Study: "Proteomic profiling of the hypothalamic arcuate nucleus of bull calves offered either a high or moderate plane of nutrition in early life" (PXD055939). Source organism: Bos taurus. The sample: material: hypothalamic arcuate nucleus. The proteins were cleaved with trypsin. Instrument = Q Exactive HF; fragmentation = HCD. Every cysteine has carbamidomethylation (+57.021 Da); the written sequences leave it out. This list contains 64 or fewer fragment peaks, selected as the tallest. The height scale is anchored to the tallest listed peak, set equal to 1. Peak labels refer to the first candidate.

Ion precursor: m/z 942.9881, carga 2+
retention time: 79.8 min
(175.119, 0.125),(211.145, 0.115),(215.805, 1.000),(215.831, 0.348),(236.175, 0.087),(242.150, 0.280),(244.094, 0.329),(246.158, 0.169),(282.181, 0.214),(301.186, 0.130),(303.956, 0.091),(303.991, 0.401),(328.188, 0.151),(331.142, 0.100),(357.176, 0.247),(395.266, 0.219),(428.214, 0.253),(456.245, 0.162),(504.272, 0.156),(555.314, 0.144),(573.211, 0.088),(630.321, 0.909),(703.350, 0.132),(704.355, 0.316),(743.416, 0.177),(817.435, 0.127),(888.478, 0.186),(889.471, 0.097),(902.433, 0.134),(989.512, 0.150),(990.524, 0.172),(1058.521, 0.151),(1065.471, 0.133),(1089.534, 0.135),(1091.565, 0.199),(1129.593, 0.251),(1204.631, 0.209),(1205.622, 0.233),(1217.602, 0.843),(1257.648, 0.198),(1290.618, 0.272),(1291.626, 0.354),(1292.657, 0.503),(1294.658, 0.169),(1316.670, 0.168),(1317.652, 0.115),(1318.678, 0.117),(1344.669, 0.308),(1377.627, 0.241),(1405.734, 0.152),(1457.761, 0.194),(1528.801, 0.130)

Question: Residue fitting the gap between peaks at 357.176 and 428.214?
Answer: A residue mass of 71.037, that of alanine (A), matches the observed gap of 71.038.

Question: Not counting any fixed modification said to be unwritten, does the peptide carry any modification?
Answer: No modification to report.

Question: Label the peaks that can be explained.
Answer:
175.12  y1
244.09  b2
246.16  y2
357.18  b3
428.21  b4
630.32  y6
1129.59  y11
1257.65  y12
1344.67  y13
1457.76  y14
1528.80  y15

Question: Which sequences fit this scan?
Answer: DQLALSQADSLLPSEAAR, 0.99

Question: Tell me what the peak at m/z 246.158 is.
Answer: The ion y2 accounts for m/z 246.158: the last 2 residues (AR), charge 1+.

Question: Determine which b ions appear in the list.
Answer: b2, b3 and b4.

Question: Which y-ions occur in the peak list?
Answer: y1, y2, y6, y11, y12, y13, y14 and y15.